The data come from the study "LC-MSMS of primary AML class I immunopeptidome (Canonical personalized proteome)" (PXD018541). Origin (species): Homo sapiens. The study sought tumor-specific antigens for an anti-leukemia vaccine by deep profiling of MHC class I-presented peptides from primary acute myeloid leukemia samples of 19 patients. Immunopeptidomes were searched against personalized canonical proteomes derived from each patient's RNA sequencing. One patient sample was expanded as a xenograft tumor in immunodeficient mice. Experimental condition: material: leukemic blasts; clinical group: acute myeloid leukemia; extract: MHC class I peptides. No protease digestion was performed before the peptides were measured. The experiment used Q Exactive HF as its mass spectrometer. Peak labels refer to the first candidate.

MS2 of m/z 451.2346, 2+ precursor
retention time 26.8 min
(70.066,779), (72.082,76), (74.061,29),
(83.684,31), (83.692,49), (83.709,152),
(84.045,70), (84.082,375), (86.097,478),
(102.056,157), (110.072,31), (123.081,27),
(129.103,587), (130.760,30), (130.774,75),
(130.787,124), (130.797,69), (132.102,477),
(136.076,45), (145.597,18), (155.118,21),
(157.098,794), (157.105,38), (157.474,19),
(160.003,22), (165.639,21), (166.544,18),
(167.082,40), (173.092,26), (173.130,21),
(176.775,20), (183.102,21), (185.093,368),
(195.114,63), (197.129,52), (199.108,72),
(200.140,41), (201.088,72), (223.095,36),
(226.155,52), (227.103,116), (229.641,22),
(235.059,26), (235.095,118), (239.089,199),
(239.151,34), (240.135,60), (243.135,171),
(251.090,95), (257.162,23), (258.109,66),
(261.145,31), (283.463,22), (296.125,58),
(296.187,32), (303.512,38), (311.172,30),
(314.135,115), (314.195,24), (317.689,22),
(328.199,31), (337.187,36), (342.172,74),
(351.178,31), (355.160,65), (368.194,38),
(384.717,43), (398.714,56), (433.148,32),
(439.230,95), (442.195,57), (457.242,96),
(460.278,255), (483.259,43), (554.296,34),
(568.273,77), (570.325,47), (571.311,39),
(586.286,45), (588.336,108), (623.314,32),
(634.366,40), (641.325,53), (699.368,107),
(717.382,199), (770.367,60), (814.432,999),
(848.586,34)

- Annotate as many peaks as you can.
  132.102 (y1), 261.145 (y2), 460.278 (y4), 588.336 (y5), 717.382 (y6), 814.432 (y7), 185.093 (b2), 314.135 (b3), 442.195 (b4), 641.325 (b6), 770.367 (b7), 243.135 (y2-H2O), 570.325 (y5-H2O), 571.311 (y5-NH3), 699.368 (y6-H2O), 398.714 (y7-H2O++), 167.082 (b2-H2O), 296.125 (b3-H2O), 623.314 (b6-H2O), 157.098 (a2), 173.092 (internal AE-CO), 199.108 (internal PE-CO), 200.140 (internal KA), 201.088 (internal AE), 227.103 (internal PE), 257.162 (internal QK), 258.109 (internal EQ), 328.199 (internal QKA), 355.160 (internal PEQ), 457.242 (internal EQKA), 483.259 (internal PEQK), 554.296 (internal PEQKA), 70.066 (imm(P)), 84.045 (imm(E-H2O)), 84.082 (imm(K-NH3)), 86.097 (imm(L/I)), 102.056 (imm(E))

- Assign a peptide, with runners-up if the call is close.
  SPEQKAEL, 0.99